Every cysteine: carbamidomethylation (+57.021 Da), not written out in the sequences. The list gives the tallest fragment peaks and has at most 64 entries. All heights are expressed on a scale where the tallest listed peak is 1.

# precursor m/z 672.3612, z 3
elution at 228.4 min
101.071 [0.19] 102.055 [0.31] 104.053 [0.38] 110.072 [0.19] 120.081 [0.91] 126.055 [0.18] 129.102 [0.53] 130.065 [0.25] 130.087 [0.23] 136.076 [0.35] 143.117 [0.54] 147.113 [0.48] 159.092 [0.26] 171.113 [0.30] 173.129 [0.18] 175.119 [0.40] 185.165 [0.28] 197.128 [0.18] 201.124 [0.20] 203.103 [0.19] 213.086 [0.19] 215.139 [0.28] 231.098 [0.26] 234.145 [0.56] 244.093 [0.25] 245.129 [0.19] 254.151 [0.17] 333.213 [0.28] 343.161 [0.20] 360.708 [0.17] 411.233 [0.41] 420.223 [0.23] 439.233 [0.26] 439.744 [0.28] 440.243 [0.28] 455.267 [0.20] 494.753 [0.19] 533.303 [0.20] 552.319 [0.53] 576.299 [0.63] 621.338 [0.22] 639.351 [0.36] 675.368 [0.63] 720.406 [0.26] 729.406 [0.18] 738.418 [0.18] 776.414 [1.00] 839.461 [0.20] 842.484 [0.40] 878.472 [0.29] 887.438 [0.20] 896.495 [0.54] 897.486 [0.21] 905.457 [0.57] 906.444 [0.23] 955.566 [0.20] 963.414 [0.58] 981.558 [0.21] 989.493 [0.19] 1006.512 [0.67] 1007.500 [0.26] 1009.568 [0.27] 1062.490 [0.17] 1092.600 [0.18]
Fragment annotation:
147.113 y1 +K
234.145 y2 +S
333.213 y3 +V
576.299 y5 +NE
675.368 y6 +V
776.414 y7 +T
905.457 y8 +E
1006.512 y9 +T
439.233 b4
552.319 b5 +L
639.351 b6 +S
738.418 b7 +V
839.461 b8 +T
896.495 b9 +G
1009.568 b10 +L
129.102 y1-H2O
130.087 y1-NH3
494.753 y9-H2O 2+
621.338 b6-H2O
720.406 b7-H2O
878.472 b9-H2O
1092.600 b11-H2O
143.117 internal GL-CO
171.113 internal GL
173.129 internal LS-CO
197.128 internal LT-H2O
201.124 internal LS
203.103 internal TE-CO
213.086 internal TE-H2O
215.139 internal LT
231.098 internal TE
244.093 internal NE
245.129 internal PF
343.161 internal VNE
455.267 internal PPFL
102.055 imm. E
120.081 imm. F
Proposed peptide: PPPFLSVTGLTETVNEVSK
How sure: confident
Modified residues: none; Elemental formula: C91H147N21O30; Precursor mass error: -0.2 ppm; Source protein: T-complex protein 11 homolog (TCP11, Q8WWU5); Protein positions: 39-57

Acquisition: The origin of the sample is Homo sapiens. Peptide fragmentation: HCD.